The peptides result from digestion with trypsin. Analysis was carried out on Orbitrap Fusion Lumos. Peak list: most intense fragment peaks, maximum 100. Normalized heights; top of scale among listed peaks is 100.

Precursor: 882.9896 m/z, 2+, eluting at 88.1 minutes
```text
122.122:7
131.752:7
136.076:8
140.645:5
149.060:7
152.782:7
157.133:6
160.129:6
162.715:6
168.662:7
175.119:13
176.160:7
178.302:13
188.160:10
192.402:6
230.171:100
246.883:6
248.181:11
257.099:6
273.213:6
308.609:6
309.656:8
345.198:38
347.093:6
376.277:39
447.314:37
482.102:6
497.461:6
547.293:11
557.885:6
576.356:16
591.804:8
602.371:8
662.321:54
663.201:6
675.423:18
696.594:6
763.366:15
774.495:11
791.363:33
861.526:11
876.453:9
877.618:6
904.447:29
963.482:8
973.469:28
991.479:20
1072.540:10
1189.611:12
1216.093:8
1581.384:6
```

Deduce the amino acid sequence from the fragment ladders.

The precursor ion (m/z 882.9896, charge 2+) has a neutral mass of 1763.965 Da.

y ions in order from the C-terminus, measured from water plus a proton (19.018):
y1 376.277: +357.259 = K(+229.16)
y2 447.314: +71.037 = A
y3 576.356: +129.042 = E
y4 675.423: +99.067 = V
y5 774.495: +99.072 = V
y6 861.526: +87.031 = S
Last y ion to MH+: 903.45 = a gap of unknown composition

With a proton (1.007) as the starting point, the b ladder from the N-terminus reads:
b1 345.198: +344.191 = D with the terminal +229.16
b3 547.293: +202.095 = possibly A + M, or T + T
b4 662.321: +115.028 = D
b5 791.363: +129.042 = E
b6 904.447: +113.084 = L/I
b7 991.479: +87.032 = S
b9 1189.611: +198.132 = perhaps V + V
What remains between the final b ion and the whole peptide (MH+, less water)? 557.35 = a gap of unknown composition

Putting the steps together: [+229.1629]-D[202.095]DELSVVEAK[+229.1629]. This is not a full sequence. Mass does not tell L from I, so L stands for either.

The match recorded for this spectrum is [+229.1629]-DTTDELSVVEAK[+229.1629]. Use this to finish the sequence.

202.095 Da is TT, whose residues add up to 202.095.
Whole peptide: calculated 1763.956 Da, measured 1763.965.

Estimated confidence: almost certain, 99%
Assignments:
- y_1, 376.28
- y_2, 447.31
- y_3, 576.36
- y_4, 675.42
- y_5, 774.50
- y_6, 861.53
- b_1, 345.20
- b_3, 547.29
- b_4, 662.32
- b_5, 791.36
- b_6, 904.45
- b_7, 991.48
- b_9, 1189.61
- b_7-H2O, 973.47
- b_8-H2O, 1072.54
- a_5, 763.37
- a_6, 876.45
- a_7, 963.48
- intact tag, 230.17